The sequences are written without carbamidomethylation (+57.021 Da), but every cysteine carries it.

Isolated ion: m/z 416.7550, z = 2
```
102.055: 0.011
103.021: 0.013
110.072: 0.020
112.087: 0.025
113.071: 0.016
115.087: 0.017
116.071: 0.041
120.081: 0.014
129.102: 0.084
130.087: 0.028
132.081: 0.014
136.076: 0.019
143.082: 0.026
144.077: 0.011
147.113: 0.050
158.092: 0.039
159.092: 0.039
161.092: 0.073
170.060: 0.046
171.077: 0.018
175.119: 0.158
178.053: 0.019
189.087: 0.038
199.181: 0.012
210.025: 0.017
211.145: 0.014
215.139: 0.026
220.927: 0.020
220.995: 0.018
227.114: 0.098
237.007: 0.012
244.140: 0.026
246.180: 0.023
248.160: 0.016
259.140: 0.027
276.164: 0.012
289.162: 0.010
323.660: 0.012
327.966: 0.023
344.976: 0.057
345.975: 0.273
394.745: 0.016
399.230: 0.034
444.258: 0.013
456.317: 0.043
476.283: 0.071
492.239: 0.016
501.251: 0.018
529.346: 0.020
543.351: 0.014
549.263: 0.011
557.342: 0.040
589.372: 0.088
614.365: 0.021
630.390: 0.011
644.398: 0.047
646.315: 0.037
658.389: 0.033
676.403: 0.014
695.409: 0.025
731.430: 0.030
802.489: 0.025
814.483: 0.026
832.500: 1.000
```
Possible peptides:
1. SRISITR	fair, 80%
Neutral mass: 831.495 Da
Peak identities: immonium R-17 112.087, y1-17 158.092, y1 175.119, b2-17 227.114, b2 244.140, y2-17 259.140, y2 276.164, b4 444.258, y4 476.283, a5 529.346, b5 557.342, y5 589.372, a6 630.390, b6 658.389, prec 832.500

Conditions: The protein sample was treated with trypsin for digestion. Source instrument: Orbitrap Fusion. Charge deconvolution was applied to those fragments whose charge was readable.